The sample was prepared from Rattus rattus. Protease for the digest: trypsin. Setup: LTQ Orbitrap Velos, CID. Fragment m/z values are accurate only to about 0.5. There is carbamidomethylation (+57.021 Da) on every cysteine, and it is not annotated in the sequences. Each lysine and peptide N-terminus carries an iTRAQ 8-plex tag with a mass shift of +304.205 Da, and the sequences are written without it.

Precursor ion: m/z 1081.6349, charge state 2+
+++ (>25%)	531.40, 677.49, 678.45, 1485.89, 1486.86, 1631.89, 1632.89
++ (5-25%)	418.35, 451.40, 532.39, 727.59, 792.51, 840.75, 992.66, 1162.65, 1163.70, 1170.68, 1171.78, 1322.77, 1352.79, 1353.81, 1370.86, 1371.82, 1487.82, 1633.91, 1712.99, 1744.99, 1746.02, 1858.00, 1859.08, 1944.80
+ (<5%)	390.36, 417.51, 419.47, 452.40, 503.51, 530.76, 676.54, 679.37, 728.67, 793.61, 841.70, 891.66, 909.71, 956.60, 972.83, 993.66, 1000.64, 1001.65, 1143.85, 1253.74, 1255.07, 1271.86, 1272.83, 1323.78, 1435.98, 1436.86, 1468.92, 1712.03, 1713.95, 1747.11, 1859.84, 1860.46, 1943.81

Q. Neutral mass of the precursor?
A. The calculation (m/z − 1.00728) × 2 returns 2161.255 Da.

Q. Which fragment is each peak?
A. a1 (390.36), b1 (418.35), b1 13C (419.47), y1 (451.40), y1 13C (452.40), a2 (503.51), b2 (531.40), b2 13C (532.39), y3 (677.49), y3 13C (678.45), b4 (727.59), b4 13C (728.67), y4 (792.51), y4 13C (793.61), b5 (840.75), b5 13C (841.70), y5 (891.66), y6 (992.66), y6 13C (993.66), b6 (1000.64), b6 13C (1001.65), y8 (1162.65), b8 (1170.68), b8 13C (1171.78), b9-H2O (1253.74), b9 (1271.86), y9 (1322.77), y9 13C (1323.78), b10-H2O (1352.79), b10-NH3 (1353.81), b10 (1370.86), b10 13C (1371.82), b11-NH3 (1468.92), b11 (1485.89), b11 13C (1486.86), y12 (1631.89), y12 13C (1632.89), b13 (1712.03), y13 (1744.99)

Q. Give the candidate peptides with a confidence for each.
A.
1) ILPVLCGLTVDPEK (prob. 0.99)

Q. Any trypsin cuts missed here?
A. Zero missed sites.

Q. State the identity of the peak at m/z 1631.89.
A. m/z 1631.89: y12, the last 12 residues (PVLCGLTVDPEK), charge 1+.